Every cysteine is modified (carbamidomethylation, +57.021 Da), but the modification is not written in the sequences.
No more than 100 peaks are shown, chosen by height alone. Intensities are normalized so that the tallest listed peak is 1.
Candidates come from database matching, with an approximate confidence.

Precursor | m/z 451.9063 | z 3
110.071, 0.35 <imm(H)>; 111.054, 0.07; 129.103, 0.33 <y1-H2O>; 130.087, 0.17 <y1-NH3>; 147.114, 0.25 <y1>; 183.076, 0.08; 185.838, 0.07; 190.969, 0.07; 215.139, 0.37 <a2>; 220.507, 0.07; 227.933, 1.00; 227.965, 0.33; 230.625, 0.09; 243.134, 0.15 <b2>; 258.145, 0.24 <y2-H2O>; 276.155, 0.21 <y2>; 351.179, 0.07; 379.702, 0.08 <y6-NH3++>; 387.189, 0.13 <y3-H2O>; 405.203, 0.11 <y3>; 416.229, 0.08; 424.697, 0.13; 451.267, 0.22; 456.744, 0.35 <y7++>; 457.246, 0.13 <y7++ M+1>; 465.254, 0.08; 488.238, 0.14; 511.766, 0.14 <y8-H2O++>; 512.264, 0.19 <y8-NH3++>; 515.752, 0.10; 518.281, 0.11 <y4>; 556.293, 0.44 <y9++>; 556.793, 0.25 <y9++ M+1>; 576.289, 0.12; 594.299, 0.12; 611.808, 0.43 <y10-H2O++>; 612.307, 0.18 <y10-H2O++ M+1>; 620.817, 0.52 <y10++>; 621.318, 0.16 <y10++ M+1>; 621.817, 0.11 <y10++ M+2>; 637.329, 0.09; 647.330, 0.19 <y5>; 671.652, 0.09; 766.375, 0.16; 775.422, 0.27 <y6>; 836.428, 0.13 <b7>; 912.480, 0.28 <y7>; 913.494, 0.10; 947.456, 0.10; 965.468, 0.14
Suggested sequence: LEAQHKELEEK - 0.99
PTMs: none; Calculated mass: 1352.6936 Da; Precursor error: +2.6 ppm; Intensity explained: 64%; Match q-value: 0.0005; Measured neutral mass: 1352.697 Da; Cleavage: one end was not made by the enzyme

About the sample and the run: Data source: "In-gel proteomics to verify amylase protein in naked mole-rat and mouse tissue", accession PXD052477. Species listed for the study: Mus musculus and Heterocephalus glaber. Sample conditions: extract: in-gel tryptic digest. The peptides result from digestion with trypsin. Acquired on Orbitrap Exploris 480 with HCD.